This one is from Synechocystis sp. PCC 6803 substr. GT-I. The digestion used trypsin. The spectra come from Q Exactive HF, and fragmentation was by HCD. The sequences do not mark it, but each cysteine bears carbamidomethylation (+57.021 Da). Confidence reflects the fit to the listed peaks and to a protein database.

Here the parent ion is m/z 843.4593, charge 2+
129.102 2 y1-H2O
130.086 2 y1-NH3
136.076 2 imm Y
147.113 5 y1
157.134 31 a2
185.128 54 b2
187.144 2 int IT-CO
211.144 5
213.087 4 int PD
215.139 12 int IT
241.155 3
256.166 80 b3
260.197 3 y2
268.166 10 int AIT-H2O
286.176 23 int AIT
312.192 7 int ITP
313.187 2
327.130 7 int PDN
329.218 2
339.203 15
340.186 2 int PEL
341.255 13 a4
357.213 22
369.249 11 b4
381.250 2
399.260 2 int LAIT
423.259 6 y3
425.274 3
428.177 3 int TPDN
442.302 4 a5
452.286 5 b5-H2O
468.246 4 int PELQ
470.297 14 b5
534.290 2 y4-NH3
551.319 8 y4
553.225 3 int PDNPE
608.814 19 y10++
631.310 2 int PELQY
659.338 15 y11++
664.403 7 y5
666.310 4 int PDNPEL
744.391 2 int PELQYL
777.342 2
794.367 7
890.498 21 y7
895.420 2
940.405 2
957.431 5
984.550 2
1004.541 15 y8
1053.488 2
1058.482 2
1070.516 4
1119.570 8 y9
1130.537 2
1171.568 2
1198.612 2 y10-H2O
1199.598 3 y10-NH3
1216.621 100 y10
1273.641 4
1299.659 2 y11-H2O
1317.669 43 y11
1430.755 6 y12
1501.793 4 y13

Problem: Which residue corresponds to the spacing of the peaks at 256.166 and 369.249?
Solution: Between the peaks lies a gap of 113.083, matching leucine or isoleucine (L/I), for which the residue mass is 113.084.

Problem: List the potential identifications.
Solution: {"ALAITPDNPELQYLK": 0.99}

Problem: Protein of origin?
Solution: Sll0314 protein (sll0314, Q55648), residues 235 to 249.